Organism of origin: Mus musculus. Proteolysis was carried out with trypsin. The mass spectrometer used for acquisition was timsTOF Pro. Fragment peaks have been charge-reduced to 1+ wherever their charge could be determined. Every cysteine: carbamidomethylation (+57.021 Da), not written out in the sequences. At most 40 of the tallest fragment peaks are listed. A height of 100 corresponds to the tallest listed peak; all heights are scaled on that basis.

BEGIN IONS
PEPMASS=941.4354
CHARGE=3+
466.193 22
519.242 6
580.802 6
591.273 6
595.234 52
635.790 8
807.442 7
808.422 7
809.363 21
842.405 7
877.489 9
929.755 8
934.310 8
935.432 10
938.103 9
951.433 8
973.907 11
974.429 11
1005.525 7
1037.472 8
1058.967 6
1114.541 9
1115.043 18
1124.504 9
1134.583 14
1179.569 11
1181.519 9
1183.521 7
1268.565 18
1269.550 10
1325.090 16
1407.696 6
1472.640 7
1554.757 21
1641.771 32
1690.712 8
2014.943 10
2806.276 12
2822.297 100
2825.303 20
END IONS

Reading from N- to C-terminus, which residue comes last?
R (arginine).

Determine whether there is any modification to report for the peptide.
Yes, list hydroxyisobutyrylation on K20.

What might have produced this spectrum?
HVDLLEVAQETDGFSGSDLK(hib)EMCR [fairly confident]

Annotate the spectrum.
466.193 y_3, 519.242 y_7^2, 591.273 y_9^2, 595.234 y_4, 809.363 y_5, 877.489 b_8, 935.432 prec-18^3, 1005.525 b_9, 1037.472 y_7, 1114.541 b_20^2, 1115.043 b_20^2 iso1, 1124.504 y_8, 1134.583 b_10, 1181.519 y_9, 1268.565 y_10, 1407.696 b_13, 1472.640 y_12, 1554.757 b_14, 1641.771 b_15, 2822.297 prec

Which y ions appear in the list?
y3, y4, y5, y7, y8, y9, y10 and y12.

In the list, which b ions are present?
b8, b9, b10, b13, b14, b15 and b20.

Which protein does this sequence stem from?
Outer mitochondrial transmembrane helix translocase (Atad1, Q9D5T0), residues 281 to 304.

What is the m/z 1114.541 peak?
Peak at m/z 1114.541, assigned b_20^2: the first 20 residues (HVDLLEVAQETDGFSGSDLK), charge 2+.